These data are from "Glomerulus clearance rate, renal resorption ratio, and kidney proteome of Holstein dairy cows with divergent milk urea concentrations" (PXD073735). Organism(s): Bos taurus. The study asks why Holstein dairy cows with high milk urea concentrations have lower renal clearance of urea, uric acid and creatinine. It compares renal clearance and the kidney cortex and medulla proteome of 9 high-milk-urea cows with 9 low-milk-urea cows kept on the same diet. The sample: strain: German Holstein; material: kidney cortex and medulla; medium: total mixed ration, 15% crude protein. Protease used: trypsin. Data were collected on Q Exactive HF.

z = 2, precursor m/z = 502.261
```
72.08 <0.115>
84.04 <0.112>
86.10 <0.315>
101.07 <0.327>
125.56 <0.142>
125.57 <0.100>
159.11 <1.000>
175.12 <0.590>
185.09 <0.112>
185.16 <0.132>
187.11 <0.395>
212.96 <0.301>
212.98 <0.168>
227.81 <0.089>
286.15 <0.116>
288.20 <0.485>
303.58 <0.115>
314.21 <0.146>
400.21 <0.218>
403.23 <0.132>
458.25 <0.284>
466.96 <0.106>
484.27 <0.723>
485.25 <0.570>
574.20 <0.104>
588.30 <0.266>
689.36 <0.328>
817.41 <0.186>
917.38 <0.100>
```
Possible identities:
1. SVQTGQDLR	99%
PTMs: none | Monoisotopic mass: 1002.5094 Da | Share of listed intensity explained: 59% | Backbone bonds with an ion: 6 of 8 | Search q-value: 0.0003 | Protein: Translation initiation factor eIF2B subunit alpha (EIF2B1, Q0IIF2) | Position in protein: 259-267 | Neutral mass: 1002.507 Da | Order not shown by the fragments: S1-V2, G5-Q6
Annotation: a2 159.11; y1 175.12; y2 288.20; b2 187.11; y6 689.36; immonium Q 101.07; immonium L/I 86.10; y5 588.30; y7-H2O²⁺ 400.21; y7 817.41; y3 403.23; y5-NH3²⁺ 286.15; immonium V 72.08; immonium Q-NH3 84.04